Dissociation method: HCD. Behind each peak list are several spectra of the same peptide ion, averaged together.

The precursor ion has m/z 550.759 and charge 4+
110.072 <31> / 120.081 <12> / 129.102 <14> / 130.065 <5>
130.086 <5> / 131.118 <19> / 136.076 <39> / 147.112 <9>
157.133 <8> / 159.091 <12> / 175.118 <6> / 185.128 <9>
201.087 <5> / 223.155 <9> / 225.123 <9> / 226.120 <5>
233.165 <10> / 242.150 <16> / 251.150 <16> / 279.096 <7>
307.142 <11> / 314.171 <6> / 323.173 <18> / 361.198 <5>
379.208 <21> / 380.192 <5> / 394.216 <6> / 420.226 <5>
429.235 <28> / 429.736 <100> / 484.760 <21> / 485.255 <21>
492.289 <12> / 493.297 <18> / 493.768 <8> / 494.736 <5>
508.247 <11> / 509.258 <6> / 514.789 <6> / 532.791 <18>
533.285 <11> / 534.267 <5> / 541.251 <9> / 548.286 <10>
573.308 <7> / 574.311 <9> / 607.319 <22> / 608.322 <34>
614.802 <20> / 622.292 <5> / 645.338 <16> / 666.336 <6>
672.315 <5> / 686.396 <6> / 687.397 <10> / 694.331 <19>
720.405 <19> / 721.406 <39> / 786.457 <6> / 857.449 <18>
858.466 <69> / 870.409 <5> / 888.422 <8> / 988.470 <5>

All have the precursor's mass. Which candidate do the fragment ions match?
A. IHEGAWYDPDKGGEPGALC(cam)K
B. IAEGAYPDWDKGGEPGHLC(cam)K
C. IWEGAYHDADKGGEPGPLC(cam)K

A.

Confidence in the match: confident, 99%
Assignments:
110.07,imm. H
129.10,y(1)-H2O+
130.09,y(1)-NH3+
136.08,imm. Y
147.11,y(1)+
159.09,imm. W
223.16,a(2)+
226.12,int PGA
242.15,int GAL
251.15,b(2)+
307.14,y(2)+
323.17,y(6)++
380.19,b(3)+
420.23,y(3)+
508.25,b(5)+
509.26,b(5)+ M+1
548.29,y(5)+
614.80,y(12)++
645.34,y(6)+
666.34,a(6)+
672.32,y(13)++
694.33,b(6)+
870.41,y(9)-H2O+
888.42,y(9)+